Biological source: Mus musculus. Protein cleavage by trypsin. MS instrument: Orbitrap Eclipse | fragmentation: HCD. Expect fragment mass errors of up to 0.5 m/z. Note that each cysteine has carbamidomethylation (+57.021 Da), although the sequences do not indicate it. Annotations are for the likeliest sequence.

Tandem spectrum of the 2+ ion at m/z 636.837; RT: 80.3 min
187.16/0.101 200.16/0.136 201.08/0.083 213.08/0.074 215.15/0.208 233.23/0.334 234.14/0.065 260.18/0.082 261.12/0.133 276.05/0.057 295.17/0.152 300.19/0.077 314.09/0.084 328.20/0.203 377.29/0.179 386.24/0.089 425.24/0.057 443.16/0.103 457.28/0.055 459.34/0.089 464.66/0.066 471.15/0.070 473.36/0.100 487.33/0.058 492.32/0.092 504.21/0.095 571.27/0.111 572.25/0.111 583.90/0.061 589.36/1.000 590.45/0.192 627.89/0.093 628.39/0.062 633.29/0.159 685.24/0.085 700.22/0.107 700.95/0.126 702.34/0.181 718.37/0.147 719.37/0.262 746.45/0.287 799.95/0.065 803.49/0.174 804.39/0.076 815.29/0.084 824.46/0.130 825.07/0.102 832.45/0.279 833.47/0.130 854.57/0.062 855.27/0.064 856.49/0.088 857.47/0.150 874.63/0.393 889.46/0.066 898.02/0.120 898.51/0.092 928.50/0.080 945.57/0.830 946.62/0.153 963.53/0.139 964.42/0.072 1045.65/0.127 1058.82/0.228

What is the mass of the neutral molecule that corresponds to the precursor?
Using (m/z − 1.00728) × 2, the mass is 1271.659 Da.

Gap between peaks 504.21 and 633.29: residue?
The gap equals 129.08 and corresponds to glutamate (E), which has a residue mass of 129.04.

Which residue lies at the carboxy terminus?
The residue is lysine (K).

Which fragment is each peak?
260.18	y2
504.21	y4
633.29	y5
746.45	y6
874.63	y7
945.57	y8
473.36	y8++
215.15	b2
328.20	b3
898.51	b8
487.33	y4-NH3
856.49	y7-H2O
857.47	y7-NH3
928.50	y8-NH3
187.16	a2
300.19	a3
627.89	precursor-H2O++
946.62	y8 13C

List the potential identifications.
VDIAQLEEDLK
Posterior probability: 99%

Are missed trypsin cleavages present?
Count: 0.

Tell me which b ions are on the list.
b2, b3 and b8.

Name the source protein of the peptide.
Hyaluronan mediated motility receptor (Hmmr, Q00547), residues 253 to 263.